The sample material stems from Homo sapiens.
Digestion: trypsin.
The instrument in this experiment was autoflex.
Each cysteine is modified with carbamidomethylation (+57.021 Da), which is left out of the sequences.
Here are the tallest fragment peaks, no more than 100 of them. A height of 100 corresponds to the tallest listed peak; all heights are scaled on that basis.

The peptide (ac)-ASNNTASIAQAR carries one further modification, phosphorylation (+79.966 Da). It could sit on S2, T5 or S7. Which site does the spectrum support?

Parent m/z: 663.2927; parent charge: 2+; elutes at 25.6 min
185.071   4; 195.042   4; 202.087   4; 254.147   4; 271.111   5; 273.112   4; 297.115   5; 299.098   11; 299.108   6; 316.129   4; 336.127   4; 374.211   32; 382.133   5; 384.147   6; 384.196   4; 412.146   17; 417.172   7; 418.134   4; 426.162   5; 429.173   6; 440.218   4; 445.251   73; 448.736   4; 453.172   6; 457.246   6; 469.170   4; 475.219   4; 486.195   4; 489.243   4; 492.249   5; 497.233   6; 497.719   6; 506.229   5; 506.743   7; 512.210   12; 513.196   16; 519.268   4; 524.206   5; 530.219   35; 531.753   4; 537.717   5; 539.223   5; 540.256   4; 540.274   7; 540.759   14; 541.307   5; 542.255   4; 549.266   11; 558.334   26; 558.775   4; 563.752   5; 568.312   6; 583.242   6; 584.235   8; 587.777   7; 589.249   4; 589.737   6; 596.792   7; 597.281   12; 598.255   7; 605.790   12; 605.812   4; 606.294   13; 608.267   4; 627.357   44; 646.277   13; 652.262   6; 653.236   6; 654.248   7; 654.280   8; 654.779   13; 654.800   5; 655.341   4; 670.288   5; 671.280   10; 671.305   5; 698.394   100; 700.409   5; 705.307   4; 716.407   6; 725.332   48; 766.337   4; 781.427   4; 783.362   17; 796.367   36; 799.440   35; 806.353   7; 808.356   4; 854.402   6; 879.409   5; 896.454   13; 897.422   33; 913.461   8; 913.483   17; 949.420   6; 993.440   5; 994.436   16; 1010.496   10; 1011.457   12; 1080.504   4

Answer: S7 ((ac)-ASNNTAS(ph)IAQAR). The observation of b5 at 530.219, y6 at 725.332 and y7 at 796.367 is consistent with S7 and inconsistent with T5. Localization to S7 is in line with b5 at 530.219, y6 at 725.332 and y7 at 796.367; localization to S2 is not.

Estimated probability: 0.99
Labelled peaks: 297.115 b3-H2O; 374.211 y3; 412.146 b4-NH3; 417.172 int SNNT; 429.173 b4; 445.251 y4; 453.172 int TAS(ph)I; 457.246 y9-H3PO4²⁺; 497.719 y9-NH3²⁺; 506.229 y9²⁺; 512.210 b5-H2O; 513.196 b5-NH3; 530.219 b5; 541.307 y5-NH3; 558.334 y5; 583.242 b6-H2O; 584.235 b6-NH3; 598.255 y11-NH3²⁺; 627.357 y6-H3PO4; 654.779 p-NH3²⁺; 698.394 y7-H3PO4; 725.332 y6; 783.362 b8-H3PO4; 796.367 y7; 799.440 y8-H3PO4; 854.402 b9-H3PO4; 879.409 y8-H2O; 897.422 y8; 913.483 y9-H3PO4; 993.440 y9-H2O; 994.436 y9-NH3; 1011.457 y9